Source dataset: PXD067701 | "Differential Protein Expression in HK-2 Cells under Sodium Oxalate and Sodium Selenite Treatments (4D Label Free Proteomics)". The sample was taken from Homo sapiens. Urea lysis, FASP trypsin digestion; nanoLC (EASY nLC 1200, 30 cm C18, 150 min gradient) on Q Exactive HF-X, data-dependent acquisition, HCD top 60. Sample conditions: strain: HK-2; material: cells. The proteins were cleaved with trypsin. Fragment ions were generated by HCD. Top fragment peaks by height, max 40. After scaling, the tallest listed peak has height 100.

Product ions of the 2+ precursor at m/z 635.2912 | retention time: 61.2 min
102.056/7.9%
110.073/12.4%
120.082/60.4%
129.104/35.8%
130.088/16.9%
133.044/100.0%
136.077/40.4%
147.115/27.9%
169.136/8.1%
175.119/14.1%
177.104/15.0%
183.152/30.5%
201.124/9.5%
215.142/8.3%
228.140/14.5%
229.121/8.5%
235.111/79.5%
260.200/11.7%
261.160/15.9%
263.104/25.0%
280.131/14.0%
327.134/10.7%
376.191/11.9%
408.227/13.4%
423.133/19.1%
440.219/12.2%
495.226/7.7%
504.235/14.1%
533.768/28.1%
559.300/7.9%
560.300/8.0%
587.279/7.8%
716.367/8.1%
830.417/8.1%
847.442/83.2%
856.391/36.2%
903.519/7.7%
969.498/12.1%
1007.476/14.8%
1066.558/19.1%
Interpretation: DFC(cam)PDNLFNK
Confidence: near certain, 99%
PTMs: carbamidomethylation on C3; Theoretical neutral mass: 1268.5496 Da; Backbone bonds with an ion: 5 of 9; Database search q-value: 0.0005; Organism: Homo sapiens; Observed mass: 1268.568 Da; Order not fixed by the main ion series: D1-F2, P4-L7
Peak labels: 120.082 is imm(F) | 129.104 is y(1)-H2O | 130.088 is y(1)-NH3 | 133.044 is imm(C(cam)) | 147.115 is y(1) | 235.111 is a(2) | 261.160 is y(2) | 263.104 is b(2) | 327.134 is internal PDN | 408.227 is y(3) | 423.133 is b(3) | 440.219 is internal PDNL | 495.226 is y(8)-H2O 2+ | 504.235 is y(8) 2+ | 830.417 is y(7)-NH3 | 847.442 is y(7) | 1007.476 is y(8)